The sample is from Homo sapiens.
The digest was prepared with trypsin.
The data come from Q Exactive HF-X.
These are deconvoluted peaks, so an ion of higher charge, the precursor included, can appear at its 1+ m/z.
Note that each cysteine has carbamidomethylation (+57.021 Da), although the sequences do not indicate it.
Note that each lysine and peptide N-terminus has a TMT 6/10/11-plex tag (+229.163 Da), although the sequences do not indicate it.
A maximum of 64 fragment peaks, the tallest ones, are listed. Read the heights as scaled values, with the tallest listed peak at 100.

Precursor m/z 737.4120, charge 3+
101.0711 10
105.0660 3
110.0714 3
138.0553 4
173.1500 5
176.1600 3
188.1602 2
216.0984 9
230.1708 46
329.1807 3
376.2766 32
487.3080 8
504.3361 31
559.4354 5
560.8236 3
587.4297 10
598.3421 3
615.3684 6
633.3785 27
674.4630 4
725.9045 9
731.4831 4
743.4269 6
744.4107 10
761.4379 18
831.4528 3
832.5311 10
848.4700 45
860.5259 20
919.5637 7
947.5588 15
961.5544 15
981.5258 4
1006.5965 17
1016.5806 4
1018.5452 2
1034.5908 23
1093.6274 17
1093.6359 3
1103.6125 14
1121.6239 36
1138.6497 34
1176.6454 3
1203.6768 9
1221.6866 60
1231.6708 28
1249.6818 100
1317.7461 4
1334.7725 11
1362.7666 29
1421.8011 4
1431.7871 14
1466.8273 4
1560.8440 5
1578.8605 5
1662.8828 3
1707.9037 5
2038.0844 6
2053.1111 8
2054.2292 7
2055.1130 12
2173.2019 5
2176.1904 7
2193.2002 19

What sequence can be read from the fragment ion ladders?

The precursor appears at m/z 737.4120 with charge 3+; its neutral mass is 2209.214 Da.

y ladder as read from the C-terminus, with water plus a proton (19.018) as the base:
y1 376.2766: +357.2588 = K(+229.16)
y2 504.3361: +128.0595 = Q
y3 633.3785: +129.0424 = E
y4 761.4379: +128.0594 = Q
y5 848.4700: +87.0321 = S
y6 961.5544: +113.0844 = L/I
y8 1176.6454: +215.0910 = possibly N + T, or Q + S (order not shown)
MH+ - last y ion: 1033.58 = residues left unassigned

b ladder, read from the N-terminal end, beginning with a proton (1.007):
b1 587.4297: +586.4224 = K(+229.16) with the terminal +229.16
b2 674.4630: +87.0333 = S
b3 731.4831: +57.0201 = G
b4 860.5259: +129.0428 = E
b5 947.5588: +87.0329 = S
b6 1034.5908: +87.0320 = S
b7 1121.6239: +87.0331 = S
b8 1249.6818: +128.0579 = Q
b9 1362.7666: +113.0848 = L/I

KSGESSSQLSQEQK matches; calculated mass 2209.216 Da. The ladders do not distinguish L from I.

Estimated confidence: 0.99
Annotation:
1249.6818,b8
1221.6866,a8
230.1708,tag ion
848.4700,y5
1121.6239,b7
376.2766,y1
504.3361,y2
1362.7666,b9
1231.6708,b8-H2O
633.3785,y3
1034.5908,b6
860.5259,b4
761.4379,y4
1093.6274,a7
1006.5965,a6
961.5544,y6
947.5588,b5
1431.7871,b10-H2O
1103.6125,b7-H2O
1334.7725,a9
744.4107,y4-NH3
101.0711,Imm-Q
832.5311,a4
587.4297,b1
216.0984,internal-SQ
487.3080,y2-NH3
919.5637,a5
743.4269,y4-H2O
615.3684,y3-H2O
1560.8440,b11-NH3
559.4354,a1
674.4630,b2
731.4831,b3
1016.5806,b6-H2O
1176.6454,y8
329.1807,internal-SQL